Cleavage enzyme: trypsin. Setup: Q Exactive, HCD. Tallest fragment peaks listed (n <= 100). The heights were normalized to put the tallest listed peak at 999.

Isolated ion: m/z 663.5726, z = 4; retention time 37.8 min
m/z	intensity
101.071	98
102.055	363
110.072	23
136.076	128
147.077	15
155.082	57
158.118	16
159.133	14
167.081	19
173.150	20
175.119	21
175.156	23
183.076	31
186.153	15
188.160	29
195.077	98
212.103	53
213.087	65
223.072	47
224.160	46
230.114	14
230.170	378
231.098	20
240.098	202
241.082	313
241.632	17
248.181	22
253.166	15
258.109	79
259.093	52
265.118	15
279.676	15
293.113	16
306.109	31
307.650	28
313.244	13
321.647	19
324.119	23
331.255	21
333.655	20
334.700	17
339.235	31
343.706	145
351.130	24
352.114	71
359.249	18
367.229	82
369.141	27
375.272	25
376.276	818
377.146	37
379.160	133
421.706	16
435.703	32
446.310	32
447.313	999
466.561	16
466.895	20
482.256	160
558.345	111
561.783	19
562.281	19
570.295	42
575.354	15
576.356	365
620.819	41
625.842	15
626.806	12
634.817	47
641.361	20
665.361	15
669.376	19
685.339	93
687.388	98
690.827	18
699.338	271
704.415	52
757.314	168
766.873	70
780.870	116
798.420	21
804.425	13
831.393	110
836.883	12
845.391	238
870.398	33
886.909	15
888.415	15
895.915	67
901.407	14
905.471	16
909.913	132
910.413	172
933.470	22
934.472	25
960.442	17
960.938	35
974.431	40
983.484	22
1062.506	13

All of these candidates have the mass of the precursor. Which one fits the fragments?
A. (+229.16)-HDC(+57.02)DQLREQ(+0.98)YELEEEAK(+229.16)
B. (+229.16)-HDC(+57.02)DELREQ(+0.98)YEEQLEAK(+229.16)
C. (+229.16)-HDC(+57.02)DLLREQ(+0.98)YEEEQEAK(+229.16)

C, (+229.16)-HDC(+57.02)DLLREQ(+0.98)YEEEQEAK(+229.16). Matched b and y ion counts: 10 for A, 10 for B and 22 for C.

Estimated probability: 99%
Explained peaks:
* 447.313 = y2
* 376.276 = y1
* 230.170 = cleaved tag
* 576.356 = y3
* 102.055 = immonium E
* 241.082 = int. EQ(+0.98)-18
* 699.338 = b9(2+)
* 845.391 = b11(2+)
* 240.098 = int. EQ-18
* 910.413 = b12(2+) M+1
* 757.314 = b4
* 482.256 = b2
* 343.706 = y4-18(2+)
* 379.160 = b4(2+)
* 909.913 = b12(2+)
* 136.076 = immonium Y
* 780.870 = b10(2+)
* 558.345 = y3-18
* 101.071 = immonium Q
* 687.388 = y4-17
* 367.229 = b1
* 258.109 = int. EQ
* 259.093 = int. EQ(+0.98)
* 704.415 = y4
* 634.817 = b8(2+)
* 224.160 = y2(2+)
* 570.295 = b7(2+)
* 974.431 = b13(2+)
* 870.398 = b5
* 435.703 = b5(2+)
* 339.235 = a1
* 110.072 = immonium H
* 983.484 = b6
* 466.895 = b9(3+) M+1
* 231.098 = int. EQ(+0.98)-28
* 562.281 = b7-17(2+) M+1
* 561.783 = b7-17(2+)
* 321.647 = b3(2+)
* 690.827 = b9-17(2+)
* 359.249 = y1-17
* 241.632 = b2(2+)
* 466.561 = b9(3+)
* 293.113 = int. Q(+0.98)Y
* 265.118 = int. Q(+0.98)Y-28
* 279.676 = y3-18(2+)
* 230.114 = int. EQ-28
* 901.407 = b12-17(2+)
* 836.883 = b11-17(2+)